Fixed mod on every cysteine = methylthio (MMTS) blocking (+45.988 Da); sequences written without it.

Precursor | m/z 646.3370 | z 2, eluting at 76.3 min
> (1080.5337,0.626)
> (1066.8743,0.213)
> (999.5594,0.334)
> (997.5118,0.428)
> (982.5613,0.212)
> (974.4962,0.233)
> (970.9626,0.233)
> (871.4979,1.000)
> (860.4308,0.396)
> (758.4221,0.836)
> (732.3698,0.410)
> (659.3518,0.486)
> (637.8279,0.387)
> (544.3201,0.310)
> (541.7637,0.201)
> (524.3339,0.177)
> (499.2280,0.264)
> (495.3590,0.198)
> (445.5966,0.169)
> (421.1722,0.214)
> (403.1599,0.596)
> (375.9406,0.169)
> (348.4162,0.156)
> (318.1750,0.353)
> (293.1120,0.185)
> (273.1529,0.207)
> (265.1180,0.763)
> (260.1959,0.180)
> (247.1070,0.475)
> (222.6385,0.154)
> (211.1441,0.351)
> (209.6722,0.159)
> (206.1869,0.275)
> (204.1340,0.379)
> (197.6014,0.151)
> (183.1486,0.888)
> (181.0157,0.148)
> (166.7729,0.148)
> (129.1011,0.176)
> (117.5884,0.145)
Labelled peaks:
y1-H2O+: 129.1011
y2+: 260.1959
a2+: 265.1180
b2+: 293.1120
b3-H2O+: 403.1599
b3+: 421.1722
int(VDHF): 499.2280
y4+: 544.3201
prec-NH3++: 637.8279
y5+: 659.3518
y6+: 758.4221
y7+: 871.4979
y8+: 999.5594
Proposed sequence: EYQIVDHFLK, confident
Modified residues: none | Monoisotopic mass: 1290.6608 Da | Precursor error: -1.1 ppm | Cleavages seen: 6 of 9 | Observed mass: 1290.659 Da

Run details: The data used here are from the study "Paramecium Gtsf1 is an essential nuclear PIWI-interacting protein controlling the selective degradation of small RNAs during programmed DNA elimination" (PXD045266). The biological source of the sample is Paramecium triaurelia. Sample details: strain: 51; material: whole cells; time: about 1.5 h before onset of autogamy; extract: anti-FLAG immunoprecipitation. The digestion used trypsin. The instrument used was LTQ Orbitrap Elite.